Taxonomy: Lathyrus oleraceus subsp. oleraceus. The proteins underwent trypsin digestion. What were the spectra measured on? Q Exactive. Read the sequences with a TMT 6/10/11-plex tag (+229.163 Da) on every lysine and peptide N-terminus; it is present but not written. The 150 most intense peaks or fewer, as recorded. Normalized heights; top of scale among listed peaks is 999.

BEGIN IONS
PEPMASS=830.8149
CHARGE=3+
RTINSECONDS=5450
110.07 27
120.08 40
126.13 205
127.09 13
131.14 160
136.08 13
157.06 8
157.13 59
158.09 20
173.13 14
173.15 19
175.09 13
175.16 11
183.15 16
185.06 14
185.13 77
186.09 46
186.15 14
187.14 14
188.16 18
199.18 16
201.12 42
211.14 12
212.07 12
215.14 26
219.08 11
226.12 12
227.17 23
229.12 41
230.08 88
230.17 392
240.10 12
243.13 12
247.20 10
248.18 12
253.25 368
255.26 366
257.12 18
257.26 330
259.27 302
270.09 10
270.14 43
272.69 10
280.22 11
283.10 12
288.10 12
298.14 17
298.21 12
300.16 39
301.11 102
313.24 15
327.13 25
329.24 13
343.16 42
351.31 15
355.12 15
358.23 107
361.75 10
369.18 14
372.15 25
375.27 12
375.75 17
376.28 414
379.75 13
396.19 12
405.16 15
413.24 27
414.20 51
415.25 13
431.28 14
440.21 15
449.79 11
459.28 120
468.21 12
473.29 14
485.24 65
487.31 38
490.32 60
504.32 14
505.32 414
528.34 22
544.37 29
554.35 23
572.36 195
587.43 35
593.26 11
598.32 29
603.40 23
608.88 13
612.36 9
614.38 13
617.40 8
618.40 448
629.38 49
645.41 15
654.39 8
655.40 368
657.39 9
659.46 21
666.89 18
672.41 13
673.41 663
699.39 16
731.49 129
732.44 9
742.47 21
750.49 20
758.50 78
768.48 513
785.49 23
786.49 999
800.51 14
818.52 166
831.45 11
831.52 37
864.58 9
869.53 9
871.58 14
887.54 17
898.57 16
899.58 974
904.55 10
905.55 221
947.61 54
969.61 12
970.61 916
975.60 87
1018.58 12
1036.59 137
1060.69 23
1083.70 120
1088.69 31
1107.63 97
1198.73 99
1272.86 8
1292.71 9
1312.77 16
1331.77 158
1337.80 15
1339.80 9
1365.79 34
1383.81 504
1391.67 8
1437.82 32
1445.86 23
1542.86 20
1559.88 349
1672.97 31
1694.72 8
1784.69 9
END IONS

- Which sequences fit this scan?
  QTITILAIDNAAMSSLLEK
How sure: very high, 99%
Runners-up: none close

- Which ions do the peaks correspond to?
  - y(1) +K, 376.28
- y(2) +E, 505.32
- y(3) +L, 618.40
- y(4) +L, 731.49
- y(5) +S, 818.52
- y(6) +S, 905.55
- y(7) +M, 1036.59
- y(8) +A, 1107.63
- y(10) +NA, 1292.71
- b(1) +Q, 358.23
- b(2) +T, 459.28
- b(3) +I, 572.36
- b(4) +T, 673.41
- b(5) +I, 786.49
- b(6) +L, 899.58
- b(7) +A, 970.61
- b(8) +I, 1083.70
- b(9) +D, 1198.73
- b(10) +N, 1312.77
- b(11) +A, 1383.81
- y(2)-H2O, 487.31
- y(5)-H2O, 800.51
- y(6)-H2O, 887.54
- y(7)-H2O, 1018.58
- b(3)-H2O, 554.35
- b(4)-H2O, 655.40
- b(5)-H2O, 768.48
- b(11)-H2O, 1365.79
- b(12)-NH3, 1437.82
- a(2), 431.28
- a(3), 544.37
- a(4), 645.41
- a(5), 758.50
- a(6), 871.58
- int LA-CO, 157.13
- int NA-CO, 158.09
- int SL-CO, 173.13
- int LA, 185.13
- int NA, 186.09
- int TI-CO, 187.14
- int IL-CO, 199.18
- int SL, 201.12
- int TI, 215.14
- int MS, 219.08
- int IL, 227.17
- int ID, 229.12
- int DN, 230.08
- int LE, 243.13
- int NAA, 257.12
- int ILA, 298.21
- int AID, 300.16
- int DNA, 301.11
- int IDN, 343.16
- int DNAA, 372.15
- int LAID, 413.24
- int AIDN, 414.20
- whole tag, 230.17
- reporter ion, 126.13
- reporter ion, 131.14

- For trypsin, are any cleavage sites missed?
  No, none.

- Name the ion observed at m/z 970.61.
  m/z 970.61 is due to b(7), that is, the first 7 residues (QTITILA), charge 1+.